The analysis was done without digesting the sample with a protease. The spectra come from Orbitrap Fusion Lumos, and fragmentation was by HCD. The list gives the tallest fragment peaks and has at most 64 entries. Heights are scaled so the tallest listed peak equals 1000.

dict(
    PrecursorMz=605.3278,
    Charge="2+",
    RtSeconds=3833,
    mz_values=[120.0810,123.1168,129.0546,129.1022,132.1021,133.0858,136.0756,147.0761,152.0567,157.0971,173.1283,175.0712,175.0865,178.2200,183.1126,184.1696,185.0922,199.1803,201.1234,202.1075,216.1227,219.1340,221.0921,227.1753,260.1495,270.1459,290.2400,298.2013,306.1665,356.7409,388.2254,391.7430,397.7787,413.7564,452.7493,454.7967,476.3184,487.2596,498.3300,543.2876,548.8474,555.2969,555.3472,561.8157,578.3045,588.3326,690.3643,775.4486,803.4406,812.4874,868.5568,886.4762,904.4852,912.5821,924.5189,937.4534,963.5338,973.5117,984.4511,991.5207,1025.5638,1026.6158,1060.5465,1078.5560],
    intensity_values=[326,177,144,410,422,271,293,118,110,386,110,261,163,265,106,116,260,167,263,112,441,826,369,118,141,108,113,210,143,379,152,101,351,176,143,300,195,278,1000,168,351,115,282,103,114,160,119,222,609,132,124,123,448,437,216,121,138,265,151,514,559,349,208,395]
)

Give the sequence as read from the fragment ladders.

The precursor m/z of 605.3278 at charge 2+ translates to a neutral mass of 1208.641 Da.

y series, read from the C-terminus, beginning at water plus a proton (19.018):
y1 132.1021: +113.0843 = L/I
y2 219.1340: +87.0319 = S
y3 306.1665: +87.0325 = S
y ion 924.5189: +618.3524 = a gap of unknown composition
y ion 1025.5638: +101.0449 = T
Gap from the last y ion to MH+: 184.08 = possibly P + S (order not shown)

Take a proton (1.007) as the start and read the b series from the N-terminus:
b2 185.0922: +184.0849 = possibly P + S (order not shown)
b ion 543.2876: +358.1954 = a gap of unknown composition
b ion 690.3643: +147.0767 = F
b ion 803.4406: +113.0763 = L/I
b ion 904.4852: +101.0446 = T
b ion 991.5207: +87.0355 = S
b ion 1078.5560: +87.0353 = S
From the final b ion to the full peptide (MH+, water subtracted): 113.08 = L/I

Between the cleavages of b 543.2876 and y 924.5189, by the precursor mass: 257.15 = possibly E + K, or R + T (order not shown)

Together the steps give [184.0849]T[257.15]FLTSSL, with each open stretch written as its mass. Read L as L or I.

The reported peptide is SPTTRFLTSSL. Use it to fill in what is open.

SP weighs 184.085, for the gap of 184.0849.
TR weighs 257.149, for the gap of 257.15.
Peptide mass: 1208.640 Da (calculated).

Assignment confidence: near certain, 99%
Assignments: immonium F 120.0810; y1 132.1021; SS-CO internal 147.0761; a2 157.0971; SS internal 175.0712; b2 185.0922; y2-H2O 201.1234; y2 219.1340; y3 306.1665; b8²⁺ 452.7493; b9-H2O²⁺ 487.2596; b5 543.2876; y10²⁺ 561.8157; b6 690.3643; a7 775.4486; b7 803.4406; b8-H2O 886.4762; b8 904.4852; y8 924.5189; b9-H2O 973.5117; b9 991.5207; y9 1025.5638; b10-H2O 1060.5465; b10 1078.5560